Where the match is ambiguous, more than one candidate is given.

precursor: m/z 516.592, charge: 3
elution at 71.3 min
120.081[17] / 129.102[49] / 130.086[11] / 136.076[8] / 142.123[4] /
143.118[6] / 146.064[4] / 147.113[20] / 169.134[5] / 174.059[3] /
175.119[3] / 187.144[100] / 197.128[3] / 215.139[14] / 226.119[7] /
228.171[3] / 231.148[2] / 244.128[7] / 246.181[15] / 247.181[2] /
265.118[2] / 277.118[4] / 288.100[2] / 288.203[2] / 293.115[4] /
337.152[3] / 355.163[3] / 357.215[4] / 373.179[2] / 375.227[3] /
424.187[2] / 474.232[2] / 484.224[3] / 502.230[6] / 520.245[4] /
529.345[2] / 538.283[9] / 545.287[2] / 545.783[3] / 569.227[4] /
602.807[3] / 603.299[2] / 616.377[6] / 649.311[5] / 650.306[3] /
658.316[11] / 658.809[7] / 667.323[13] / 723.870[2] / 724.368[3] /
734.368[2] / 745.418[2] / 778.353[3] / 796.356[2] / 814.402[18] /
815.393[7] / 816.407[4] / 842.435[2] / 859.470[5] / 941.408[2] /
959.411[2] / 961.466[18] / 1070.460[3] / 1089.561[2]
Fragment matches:
* 147.113 = y1 +K
* 246.181 = y2 +V
* 375.227 = y3 +E
* 538.283 = y4 +Y
* 667.323 = y5 +E
* 814.402 = y6 +F
* 961.466 = y7 +F
* 1089.561 = y8 +K
* 545.287 = y8 2+
* 602.807 = y9 2+ +D
* 723.870 = y11 2+ +LE
* 215.139 = b2 +TL
* 734.368 = b6
* 129.102 = y1-H2O
* 130.086 = y1-NH3
* 228.171 = y2-H2O
* 357.215 = y3-H2O
* 649.311 = y5-H2O
* 650.306 = y5-NH3
* 658.316 = y10-H2O 2+
* 658.809 = y10-NH3 2+
* 197.128 = b2-H2O
* 187.144 = a2
* 244.128 = internal-DK
* 265.118 = internal-EY-CO
* 277.118 = internal-FE
* 293.115 = internal-EY
* 424.187 = internal-FFE
* 569.227 = internal-FEYE
* 120.081 = F immonium
* 136.076 = Y immonium
* 724.368 = y11 2+ M+1
Leading candidate: TLEDKFFEYEVK
Match confidence: very high
Molecular formula: C73H106N14O23; Monoisotopic mass: 1546.7555 Da; Observed mass: 1546.754 Da; Order taken from the database: none

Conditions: The digest was prepared with trypsin. Measurements were performed with Q Exactive HF as the instrument.